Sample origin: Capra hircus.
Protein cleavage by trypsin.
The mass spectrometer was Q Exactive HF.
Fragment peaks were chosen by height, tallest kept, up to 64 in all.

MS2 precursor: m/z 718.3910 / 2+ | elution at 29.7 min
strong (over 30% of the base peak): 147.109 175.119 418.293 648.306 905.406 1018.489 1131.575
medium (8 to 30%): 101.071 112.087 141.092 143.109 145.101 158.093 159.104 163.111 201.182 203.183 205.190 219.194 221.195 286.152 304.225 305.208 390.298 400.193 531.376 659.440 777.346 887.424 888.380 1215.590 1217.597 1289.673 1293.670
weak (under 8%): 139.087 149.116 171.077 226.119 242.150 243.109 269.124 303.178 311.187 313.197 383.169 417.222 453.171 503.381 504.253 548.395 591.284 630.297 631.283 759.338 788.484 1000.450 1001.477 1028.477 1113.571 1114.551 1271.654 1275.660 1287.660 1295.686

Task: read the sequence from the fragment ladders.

Given a precursor m/z of 718.3910 and a charge of 2+, the neutral mass equals 1434.767 Da.

Start at 19.018 (water plus a proton) and follow the y series from the C-terminus:
y1 175.119: +156.101 = R
y2 303.178: +128.059 = Q
y3 417.222: +114.044 = N
y4 504.253: +87.031 = S
y5 591.284: +87.031 = S
y6 648.306: +57.022 = G
y7 777.346: +129.040 = E
y8 905.406: +128.060 = Q
y9 1018.489: +113.083 = L/I
Subtract the last y ion from the whole peptide (MH+): 417.29 = L/I with the terminal +304.21

b series (read from the N-terminus; start 1.007, a proton):
b1 418.293: +417.286 = L/I with the terminal +304.21
b2 531.376: +113.083 = L/I
b3 659.440: +128.064 = Q
b4 788.484: +129.044 = E

So the match is (+304.21)-LLQEGSSNQR, and its mass works out to 1434.773 Da. Note that the steps do not separate L from I.

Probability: 99%
Matched peaks:
101.07: imm(Q)
112.09: imm(R-NH3)
158.09: y1-NH3
175.12: y1
242.15: LQ internal
243.11: NQ internal
286.15: y2-NH3
303.18: y2
390.30: a1
400.19: y3-NH3
417.22: y3
418.29: b1
503.38: a2
504.25: y4
531.38: b2
591.28: y5
630.30: y6-H2O
631.28: y6-NH3
648.31: y6
659.44: b3
759.34: y7-H2O
777.35: y7
788.48: b4
888.38: y8-NH3
905.41: y8
1001.48: y9-NH3
1018.49: y9